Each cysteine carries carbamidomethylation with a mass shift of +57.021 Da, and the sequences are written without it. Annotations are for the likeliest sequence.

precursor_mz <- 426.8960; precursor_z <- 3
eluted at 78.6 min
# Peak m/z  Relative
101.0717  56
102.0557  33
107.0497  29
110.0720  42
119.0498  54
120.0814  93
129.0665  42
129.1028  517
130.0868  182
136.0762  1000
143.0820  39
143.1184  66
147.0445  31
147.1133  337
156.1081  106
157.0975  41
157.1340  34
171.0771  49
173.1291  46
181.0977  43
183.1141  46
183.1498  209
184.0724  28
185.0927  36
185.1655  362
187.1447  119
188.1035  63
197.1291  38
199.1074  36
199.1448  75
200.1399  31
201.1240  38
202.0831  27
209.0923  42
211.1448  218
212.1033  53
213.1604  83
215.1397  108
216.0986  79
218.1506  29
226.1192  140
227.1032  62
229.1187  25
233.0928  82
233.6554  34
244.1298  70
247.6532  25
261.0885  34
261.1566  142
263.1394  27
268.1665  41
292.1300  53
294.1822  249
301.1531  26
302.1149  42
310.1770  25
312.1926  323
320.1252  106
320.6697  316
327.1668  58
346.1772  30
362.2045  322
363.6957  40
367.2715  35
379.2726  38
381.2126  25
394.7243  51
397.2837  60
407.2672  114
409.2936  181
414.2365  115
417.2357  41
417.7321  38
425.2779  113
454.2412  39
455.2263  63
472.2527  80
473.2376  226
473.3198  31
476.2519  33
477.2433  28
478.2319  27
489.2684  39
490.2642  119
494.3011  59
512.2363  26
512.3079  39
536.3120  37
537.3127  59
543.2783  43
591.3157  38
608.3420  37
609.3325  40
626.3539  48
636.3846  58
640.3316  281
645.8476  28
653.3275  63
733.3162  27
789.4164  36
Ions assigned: Imm-Y 136.0762; y_1-H2O 129.1028; y_1 147.1133; b_3 312.1926; y_3 362.2045; b_3-H2O 294.1822; y_4-NH3 473.2376; b_2 211.1448; a_2 183.1498; y_1-NH3 130.0868; y_2 261.1566; int(LT-CO) 187.1447; y_4 490.2642; b_4-H2O 407.2672; b_4 425.2779; int(LT) 215.1397; y_4-H2O 472.2527; int(TN) 216.0986; y_2-NH3 244.1298; int(TN-CO) 188.1035; y_5 653.3275; a_4 397.2837; b_5-H2O 494.3011; y_5 2+ 327.1668; Imm-Q 101.0717; int(YQ) 292.1300; b_6 626.3539; int(LS-CO) 173.1291; int(LS-H2O) 183.1141; b_6-NH3 609.3325; b_5 512.3079; int(LS) 201.1240; y_10 2+ 591.3157; int(LT-H2O) 197.1291; b_6-H2O 608.3420; b_7 789.4164; int(SN-H2O) 184.0724; int(SN) 202.0831; int(LSNY) 478.2319
Peptide: PLTLSNYQTNK
Chance of being right: 0.99
PTMs: none
Calculated monoisotopic mass: 1277.6616 Da
Matched intensity: 59%
Backbone bonds with an ion: 10 of 10
Protein match: Cystatin-B (CSTB, P04080)
Position in protein: 79-89
Organism: Homo sapiens
Neutral mass: 1277.666 Da

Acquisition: The sample is from Homo sapiens. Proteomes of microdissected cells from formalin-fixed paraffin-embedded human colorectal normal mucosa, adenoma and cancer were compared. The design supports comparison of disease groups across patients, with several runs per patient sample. Proteins were subjected to digestion with trypsin. Ions fragmented via HCD.